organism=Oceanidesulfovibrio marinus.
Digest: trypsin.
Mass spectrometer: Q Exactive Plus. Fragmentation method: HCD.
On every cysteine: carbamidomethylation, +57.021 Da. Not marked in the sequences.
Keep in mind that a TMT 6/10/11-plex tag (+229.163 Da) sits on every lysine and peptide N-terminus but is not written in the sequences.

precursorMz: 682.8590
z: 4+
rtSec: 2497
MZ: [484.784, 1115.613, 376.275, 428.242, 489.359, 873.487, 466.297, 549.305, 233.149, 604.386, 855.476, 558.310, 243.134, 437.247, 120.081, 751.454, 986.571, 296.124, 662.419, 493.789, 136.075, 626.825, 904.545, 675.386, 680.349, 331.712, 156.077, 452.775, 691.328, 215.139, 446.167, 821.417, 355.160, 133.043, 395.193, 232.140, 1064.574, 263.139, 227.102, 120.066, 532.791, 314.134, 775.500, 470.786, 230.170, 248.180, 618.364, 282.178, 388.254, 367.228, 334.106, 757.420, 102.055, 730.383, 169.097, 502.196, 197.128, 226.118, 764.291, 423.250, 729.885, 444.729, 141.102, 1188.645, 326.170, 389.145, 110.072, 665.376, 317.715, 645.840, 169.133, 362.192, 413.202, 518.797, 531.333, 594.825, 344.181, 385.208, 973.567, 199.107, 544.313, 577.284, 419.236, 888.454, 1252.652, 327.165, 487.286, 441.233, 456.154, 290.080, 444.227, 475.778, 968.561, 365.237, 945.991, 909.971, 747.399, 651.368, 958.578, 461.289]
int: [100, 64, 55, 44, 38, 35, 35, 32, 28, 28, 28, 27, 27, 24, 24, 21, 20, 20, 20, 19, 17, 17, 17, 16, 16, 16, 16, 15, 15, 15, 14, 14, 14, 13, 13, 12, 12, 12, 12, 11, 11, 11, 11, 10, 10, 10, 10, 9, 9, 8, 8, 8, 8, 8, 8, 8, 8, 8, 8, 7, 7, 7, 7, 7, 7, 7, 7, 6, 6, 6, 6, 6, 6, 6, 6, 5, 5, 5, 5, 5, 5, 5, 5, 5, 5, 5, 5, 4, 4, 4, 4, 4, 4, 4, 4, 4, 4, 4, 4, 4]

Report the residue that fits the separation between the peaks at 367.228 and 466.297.
A residue mass of 99.068, that of valine (V), matches the observed gap of 99.069.

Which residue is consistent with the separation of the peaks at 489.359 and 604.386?
Peak-to-peak difference 115.027; matches aspartate (D), residue mass 115.027.

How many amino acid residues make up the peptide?
Its length is 20 residues.

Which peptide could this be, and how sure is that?
  HVPVIECPESVPAGEM[+15.9949]FDIK (confidence 99%)

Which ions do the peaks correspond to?
102.055 Imm-E, 110.072 Imm-H, 120.081 Imm-F, 133.043 Imm-C(cam), 226.118 int(PAG), 230.170 intact tag, 282.178 b3++, 296.124 int(PES-H2O), 314.134 int(PES), 331.712 b4++, 334.106 int(GEM[+15.9949]), 355.160 int(PAGE), 367.228 b1, 376.275 y1, 388.254 b5++, 413.202 int(PESV), 441.233 y5-NH3++, 452.775 b6++, 466.297 b2, 489.359 y2, 502.196 int(PAGEM[+15.9949]), 532.791 b7++, 594.825 y9-CH4SO++, 604.386 y3, 626.825 y9++, 645.840 b9++, 662.419 b4, 680.349 b10-H2O++, 729.885 b11-H2O++, 730.383 b11-H2O++ isotope, 751.454 y4, 775.500 b5, 904.545 b6, 1064.574 b7, 1188.645 y9-CH4SO, 1252.652 y9

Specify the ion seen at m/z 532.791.
The signal at m/z 532.791 corresponds to b7++, namely the first 7 residues (HVPVIEC), charge 2+.